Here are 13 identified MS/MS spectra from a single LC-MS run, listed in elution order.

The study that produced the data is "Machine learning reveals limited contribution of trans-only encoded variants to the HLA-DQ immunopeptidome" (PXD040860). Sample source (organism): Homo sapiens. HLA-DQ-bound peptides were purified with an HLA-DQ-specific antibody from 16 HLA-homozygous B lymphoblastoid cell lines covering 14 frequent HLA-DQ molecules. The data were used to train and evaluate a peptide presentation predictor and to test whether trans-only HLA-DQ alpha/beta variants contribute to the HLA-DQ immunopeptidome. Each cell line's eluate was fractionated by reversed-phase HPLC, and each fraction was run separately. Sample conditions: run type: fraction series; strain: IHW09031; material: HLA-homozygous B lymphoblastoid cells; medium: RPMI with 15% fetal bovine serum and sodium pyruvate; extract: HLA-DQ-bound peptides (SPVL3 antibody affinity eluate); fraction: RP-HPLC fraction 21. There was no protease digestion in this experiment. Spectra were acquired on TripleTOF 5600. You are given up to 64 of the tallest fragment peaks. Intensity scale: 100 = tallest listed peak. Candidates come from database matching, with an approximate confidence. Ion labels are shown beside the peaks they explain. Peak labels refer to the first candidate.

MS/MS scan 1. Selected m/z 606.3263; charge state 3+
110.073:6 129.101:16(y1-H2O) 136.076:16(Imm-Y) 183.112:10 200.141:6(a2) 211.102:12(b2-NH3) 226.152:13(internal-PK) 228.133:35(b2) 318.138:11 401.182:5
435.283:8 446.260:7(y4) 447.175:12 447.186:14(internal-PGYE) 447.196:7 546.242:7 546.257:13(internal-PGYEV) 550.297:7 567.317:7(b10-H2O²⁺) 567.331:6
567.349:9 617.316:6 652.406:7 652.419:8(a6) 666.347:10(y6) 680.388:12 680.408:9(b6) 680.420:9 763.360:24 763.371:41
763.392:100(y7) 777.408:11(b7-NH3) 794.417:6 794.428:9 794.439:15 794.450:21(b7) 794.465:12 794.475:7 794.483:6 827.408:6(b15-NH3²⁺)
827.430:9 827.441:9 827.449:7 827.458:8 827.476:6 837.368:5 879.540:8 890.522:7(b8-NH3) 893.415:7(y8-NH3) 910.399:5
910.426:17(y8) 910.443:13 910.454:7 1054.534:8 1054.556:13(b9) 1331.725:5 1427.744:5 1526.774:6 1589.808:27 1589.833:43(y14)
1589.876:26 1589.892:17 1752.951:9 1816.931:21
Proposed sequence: INPKINNLM(+15.99)PGYEVAK
Estimated probability: 0.90
Runners-up: none found
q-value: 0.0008
Source protein: Ceramide glucosyltransferase (UGCG, Q16739)
Residues: 121-136
Residues the ladder does not order: I1-N2, P3-N6, G11-Y12, E13-K16

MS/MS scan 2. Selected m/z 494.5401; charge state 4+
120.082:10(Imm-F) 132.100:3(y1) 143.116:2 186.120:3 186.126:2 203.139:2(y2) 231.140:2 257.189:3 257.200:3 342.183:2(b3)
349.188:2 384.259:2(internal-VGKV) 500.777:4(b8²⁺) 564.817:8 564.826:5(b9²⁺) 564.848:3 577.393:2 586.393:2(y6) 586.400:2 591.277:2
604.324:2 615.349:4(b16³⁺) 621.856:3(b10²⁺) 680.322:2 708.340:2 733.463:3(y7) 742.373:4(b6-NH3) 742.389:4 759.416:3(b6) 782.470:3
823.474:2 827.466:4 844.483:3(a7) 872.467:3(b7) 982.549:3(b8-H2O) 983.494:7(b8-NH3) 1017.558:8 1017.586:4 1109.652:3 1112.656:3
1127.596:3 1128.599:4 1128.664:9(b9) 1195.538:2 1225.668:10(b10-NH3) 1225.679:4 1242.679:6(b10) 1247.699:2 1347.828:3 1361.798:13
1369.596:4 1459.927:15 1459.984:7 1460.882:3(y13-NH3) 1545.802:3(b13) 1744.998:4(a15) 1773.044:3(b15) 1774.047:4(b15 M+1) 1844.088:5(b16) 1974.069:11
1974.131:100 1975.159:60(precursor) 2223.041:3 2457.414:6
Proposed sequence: GQRRFNLQKNFVGKVAL
Estimated probability: 0.99
Runners-up: none found
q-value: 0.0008
Source protein: Cochlin (COCH, O43405)
Residues: 177-193
Residues the ladder does not order: G1-R3, R4-N6, V12-G13, K14-V15

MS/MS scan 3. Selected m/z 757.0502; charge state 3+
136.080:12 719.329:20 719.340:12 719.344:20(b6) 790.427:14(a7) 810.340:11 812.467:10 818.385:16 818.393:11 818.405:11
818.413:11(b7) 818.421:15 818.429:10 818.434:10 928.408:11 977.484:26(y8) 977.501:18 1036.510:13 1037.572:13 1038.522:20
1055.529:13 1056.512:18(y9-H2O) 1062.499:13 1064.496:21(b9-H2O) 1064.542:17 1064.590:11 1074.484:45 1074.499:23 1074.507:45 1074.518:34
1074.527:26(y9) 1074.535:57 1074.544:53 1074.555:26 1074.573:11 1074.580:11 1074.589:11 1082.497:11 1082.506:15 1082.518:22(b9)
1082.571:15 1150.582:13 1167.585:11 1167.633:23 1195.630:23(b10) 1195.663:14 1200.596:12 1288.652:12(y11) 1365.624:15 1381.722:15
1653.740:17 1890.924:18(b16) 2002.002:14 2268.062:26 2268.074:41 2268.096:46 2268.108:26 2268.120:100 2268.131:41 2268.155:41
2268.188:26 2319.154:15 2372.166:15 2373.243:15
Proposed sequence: (-17.03)-QPREPQVYTLPPSREEMTK
Estimated probability: 0.90
Runners-up: none found
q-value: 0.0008
Residues the ladder does not order: Q1-Q6, P12-E16, M17-K19

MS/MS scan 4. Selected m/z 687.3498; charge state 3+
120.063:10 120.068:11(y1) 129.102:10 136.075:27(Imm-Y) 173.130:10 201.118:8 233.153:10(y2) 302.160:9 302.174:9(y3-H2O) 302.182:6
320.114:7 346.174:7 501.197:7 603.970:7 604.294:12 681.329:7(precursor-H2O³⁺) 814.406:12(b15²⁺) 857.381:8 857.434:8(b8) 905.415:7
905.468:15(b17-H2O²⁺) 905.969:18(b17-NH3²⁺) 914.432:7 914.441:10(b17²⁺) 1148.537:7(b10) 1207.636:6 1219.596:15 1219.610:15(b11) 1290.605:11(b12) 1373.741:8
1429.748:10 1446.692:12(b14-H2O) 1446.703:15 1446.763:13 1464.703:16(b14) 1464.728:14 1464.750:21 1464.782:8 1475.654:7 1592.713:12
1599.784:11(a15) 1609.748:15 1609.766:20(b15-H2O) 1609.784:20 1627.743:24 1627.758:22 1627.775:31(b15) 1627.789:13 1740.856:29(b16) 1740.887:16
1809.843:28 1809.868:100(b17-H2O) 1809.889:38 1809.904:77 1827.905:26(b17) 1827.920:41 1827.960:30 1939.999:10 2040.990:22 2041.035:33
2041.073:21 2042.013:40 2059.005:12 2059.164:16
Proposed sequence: TPSKQSNNKYAASSYLSLT
Estimated probability: 0.99
Runners-up: none found
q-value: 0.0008
Residues the ladder does not order: T1-N8, K9-Y10

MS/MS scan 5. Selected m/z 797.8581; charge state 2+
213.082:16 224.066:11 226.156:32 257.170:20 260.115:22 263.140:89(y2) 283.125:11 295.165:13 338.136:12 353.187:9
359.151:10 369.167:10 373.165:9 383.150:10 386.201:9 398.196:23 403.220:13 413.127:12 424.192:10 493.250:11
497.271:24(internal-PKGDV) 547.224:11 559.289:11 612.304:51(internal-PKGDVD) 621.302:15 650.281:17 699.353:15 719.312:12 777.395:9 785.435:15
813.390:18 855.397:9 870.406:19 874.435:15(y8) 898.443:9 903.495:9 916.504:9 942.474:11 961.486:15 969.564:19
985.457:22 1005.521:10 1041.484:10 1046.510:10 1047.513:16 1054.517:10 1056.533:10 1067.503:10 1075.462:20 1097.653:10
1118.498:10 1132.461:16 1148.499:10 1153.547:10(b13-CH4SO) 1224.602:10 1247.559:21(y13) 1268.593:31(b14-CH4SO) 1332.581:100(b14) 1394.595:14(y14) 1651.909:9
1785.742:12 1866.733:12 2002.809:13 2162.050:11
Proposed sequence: LSM(+15.99)DGGGSPKGDVDPF
Estimated probability: 0.90
Runners-up: none found
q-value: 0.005
Source protein: Sodium/potassium-transporting ATPase subunit gamma (FXYD2, P54710)
Residues: 4-19
Residues the ladder does not order: L1-S2, D4-S8, P9-D14, P15-F16

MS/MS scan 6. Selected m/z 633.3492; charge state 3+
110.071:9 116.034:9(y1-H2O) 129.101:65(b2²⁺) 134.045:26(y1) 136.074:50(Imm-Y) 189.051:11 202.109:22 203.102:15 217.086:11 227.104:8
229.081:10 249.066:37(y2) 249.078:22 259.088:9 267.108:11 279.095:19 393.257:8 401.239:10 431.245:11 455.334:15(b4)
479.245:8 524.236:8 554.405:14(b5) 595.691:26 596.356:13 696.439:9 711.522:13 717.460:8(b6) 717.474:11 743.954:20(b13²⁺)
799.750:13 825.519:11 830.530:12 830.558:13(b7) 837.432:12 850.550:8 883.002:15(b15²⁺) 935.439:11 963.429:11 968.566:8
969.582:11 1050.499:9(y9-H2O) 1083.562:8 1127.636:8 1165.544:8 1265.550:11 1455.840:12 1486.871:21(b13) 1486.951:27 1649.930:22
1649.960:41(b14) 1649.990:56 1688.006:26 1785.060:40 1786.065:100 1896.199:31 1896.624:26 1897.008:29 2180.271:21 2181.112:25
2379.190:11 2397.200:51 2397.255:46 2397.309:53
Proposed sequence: KKVVVYLQKLDTAYDD
Estimated probability: 0.99
Runners-up: none found
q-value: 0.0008
Source protein: Dipeptidyl peptidase 1 (CTSC, P53634)
Residues: 62-77
Residues the ladder does not order: Q8-A13

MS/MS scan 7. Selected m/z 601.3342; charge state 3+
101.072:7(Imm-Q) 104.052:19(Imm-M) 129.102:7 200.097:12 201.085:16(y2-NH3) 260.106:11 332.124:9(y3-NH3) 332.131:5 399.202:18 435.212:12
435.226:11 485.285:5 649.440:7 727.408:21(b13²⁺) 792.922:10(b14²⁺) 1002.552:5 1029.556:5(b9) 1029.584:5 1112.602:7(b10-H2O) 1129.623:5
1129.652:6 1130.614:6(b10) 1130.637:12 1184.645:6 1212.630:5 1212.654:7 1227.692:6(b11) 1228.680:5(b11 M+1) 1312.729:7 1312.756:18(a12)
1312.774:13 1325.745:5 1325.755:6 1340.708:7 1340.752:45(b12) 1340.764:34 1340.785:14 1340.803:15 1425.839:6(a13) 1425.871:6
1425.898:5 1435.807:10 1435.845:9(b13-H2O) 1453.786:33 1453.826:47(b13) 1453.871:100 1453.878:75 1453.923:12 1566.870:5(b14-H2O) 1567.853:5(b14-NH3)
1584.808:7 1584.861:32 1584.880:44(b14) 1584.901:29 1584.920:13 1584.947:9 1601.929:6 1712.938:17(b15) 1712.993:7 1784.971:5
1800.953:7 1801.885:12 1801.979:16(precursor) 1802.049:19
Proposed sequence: KPVSKMRMATPLLMQA
Estimated probability: 0.90
Runners-up: none found
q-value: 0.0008
Source protein: HLA class II histocompatibility antigen gamma chain (CD74, P04233)
Residues: 102-117
Residues the ladder does not order: K1-A9

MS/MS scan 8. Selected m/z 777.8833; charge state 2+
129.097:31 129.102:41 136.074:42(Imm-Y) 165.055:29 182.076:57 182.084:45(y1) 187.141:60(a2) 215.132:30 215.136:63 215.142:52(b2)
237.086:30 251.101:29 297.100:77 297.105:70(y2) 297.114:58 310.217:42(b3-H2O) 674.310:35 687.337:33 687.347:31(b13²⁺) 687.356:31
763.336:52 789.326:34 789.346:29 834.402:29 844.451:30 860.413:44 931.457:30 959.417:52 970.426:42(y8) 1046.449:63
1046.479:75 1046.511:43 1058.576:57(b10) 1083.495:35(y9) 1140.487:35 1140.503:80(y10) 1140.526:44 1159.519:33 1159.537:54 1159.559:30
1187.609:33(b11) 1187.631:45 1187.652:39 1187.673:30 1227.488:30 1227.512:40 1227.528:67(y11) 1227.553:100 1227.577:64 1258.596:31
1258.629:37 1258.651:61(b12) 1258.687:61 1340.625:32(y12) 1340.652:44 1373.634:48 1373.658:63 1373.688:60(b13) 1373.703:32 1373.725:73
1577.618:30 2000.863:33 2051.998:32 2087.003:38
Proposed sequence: LTISGLKTEDEADY
Estimated probability: 0.99
Runners-up: none found
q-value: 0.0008
Source protein: Immunoglobulin lambda variable 6-57 (IGLV6-57, P01721)
Residues: 95-108
Residues the ladder does not order: L1-T2, K7-D10

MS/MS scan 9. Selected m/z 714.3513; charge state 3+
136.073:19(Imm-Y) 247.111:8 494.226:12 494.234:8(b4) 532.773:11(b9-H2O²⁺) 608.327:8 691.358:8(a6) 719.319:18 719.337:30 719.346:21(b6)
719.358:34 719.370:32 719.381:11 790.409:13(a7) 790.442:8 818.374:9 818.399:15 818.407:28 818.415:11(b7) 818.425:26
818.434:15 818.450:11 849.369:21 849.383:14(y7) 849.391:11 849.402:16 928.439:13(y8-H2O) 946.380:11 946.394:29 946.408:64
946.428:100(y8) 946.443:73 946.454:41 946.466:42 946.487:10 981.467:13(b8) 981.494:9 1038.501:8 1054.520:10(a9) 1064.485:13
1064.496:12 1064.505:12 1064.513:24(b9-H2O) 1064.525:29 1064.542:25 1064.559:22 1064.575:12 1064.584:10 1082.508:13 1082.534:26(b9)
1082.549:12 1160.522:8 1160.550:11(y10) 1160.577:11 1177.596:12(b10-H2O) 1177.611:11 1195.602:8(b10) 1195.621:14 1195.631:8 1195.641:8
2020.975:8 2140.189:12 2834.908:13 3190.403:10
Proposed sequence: (-17.03)-QPREPQVYTLPPSREEMT
Estimated probability: 0.90
Runners-up: none found
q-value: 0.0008
Residues the ladder does not order: Q1-E4, P5-Q6, P12-T18

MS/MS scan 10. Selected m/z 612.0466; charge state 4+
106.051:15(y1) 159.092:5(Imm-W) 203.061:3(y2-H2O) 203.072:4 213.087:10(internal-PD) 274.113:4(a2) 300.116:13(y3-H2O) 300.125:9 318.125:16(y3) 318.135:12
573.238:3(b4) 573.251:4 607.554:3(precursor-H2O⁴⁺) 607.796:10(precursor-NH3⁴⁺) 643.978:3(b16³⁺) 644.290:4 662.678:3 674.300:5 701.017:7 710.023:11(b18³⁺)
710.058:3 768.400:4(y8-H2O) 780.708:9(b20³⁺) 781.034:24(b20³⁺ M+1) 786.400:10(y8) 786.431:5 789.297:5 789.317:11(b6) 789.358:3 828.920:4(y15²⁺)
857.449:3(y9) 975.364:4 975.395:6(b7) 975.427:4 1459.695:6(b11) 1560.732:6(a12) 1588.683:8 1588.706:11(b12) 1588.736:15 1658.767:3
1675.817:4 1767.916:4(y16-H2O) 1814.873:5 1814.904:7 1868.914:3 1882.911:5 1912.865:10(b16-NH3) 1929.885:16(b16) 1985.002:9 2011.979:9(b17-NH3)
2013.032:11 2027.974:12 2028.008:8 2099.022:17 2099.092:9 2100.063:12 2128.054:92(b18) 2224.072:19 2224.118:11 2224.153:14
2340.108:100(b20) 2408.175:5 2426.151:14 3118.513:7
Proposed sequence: DWRDSEWIRSQEAGGRVVPDS
Estimated probability: 0.90
Runners-up: none found
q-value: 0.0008
Source protein: CD151 antigen (CD151, P48509)
Residues: 163-183
Residues the ladder does not order: D1-D4, S5-E6, I8-Q11, G14-R16, P19-D20

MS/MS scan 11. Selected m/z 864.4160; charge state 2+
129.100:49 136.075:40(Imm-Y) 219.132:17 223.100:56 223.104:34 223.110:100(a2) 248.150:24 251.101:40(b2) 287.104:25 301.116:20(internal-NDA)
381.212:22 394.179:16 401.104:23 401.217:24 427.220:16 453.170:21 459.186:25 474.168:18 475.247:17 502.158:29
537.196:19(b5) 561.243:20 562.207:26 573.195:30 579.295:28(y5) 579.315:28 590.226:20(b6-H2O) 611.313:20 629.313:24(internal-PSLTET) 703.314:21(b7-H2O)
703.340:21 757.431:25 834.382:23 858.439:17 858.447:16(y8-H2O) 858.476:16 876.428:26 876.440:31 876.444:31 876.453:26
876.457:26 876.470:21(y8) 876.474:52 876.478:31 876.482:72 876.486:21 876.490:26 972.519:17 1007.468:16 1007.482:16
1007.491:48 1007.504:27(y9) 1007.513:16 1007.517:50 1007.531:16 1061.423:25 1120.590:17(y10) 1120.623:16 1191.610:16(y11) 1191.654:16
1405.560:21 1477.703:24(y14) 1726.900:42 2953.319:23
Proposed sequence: SYGNDALMPSLTETKT
Estimated probability: 0.90
Runners-up: none found
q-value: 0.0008
Source protein: Amyloid-beta precursor protein (APP, P05067)
Residues: 587-602
Residues the ladder does not order: S1-Y2, G3-D5, P9-L11, T12-T16

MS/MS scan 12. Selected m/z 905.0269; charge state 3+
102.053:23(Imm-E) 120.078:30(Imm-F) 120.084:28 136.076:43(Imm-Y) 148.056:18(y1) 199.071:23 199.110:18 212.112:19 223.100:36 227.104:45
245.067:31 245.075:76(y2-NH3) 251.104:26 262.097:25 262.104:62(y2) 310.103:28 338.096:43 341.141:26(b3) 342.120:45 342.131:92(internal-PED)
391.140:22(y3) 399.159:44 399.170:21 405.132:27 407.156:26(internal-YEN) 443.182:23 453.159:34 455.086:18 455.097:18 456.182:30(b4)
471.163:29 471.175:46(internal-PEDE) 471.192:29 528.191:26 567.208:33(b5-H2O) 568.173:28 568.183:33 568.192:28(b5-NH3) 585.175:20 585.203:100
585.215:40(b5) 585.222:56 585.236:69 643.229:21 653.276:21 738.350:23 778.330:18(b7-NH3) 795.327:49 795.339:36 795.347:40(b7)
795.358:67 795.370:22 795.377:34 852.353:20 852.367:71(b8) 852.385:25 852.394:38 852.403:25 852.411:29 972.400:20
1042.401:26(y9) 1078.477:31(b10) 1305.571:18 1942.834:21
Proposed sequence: NPEDEPLGPEDEDSFSNAESYENE
Estimated probability: 0.90
Runners-up: none found
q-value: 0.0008
Source protein: B-lymphocyte antigen CD19 (CD19, P15391)
Residues: 441-464
Residues the ladder does not order: N1-E3, P6-L7, P9-E10, D11-F15, S16-Y21

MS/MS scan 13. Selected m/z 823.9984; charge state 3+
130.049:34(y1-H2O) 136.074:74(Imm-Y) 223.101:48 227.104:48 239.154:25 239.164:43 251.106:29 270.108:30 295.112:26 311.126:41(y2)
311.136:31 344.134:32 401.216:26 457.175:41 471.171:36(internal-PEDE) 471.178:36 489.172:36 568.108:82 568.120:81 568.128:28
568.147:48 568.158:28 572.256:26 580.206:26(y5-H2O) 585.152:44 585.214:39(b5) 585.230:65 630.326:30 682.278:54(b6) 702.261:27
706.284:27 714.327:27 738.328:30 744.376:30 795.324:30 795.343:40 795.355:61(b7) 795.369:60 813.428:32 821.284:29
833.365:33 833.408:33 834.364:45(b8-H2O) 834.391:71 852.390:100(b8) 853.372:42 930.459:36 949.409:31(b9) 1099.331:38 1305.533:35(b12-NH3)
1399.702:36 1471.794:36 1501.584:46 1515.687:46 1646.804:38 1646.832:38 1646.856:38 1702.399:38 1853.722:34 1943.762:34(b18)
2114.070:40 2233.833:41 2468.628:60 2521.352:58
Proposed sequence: NPEDEPLGPEDEDSFSNAESYE
Estimated probability: 0.90
Runners-up: none found
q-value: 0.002
Source protein: B-lymphocyte antigen CD19 (CD19, P15391)
Residues: 441-462
Residues the ladder does not order: N1-E5, E10-A18, E19-S20, Y21-E22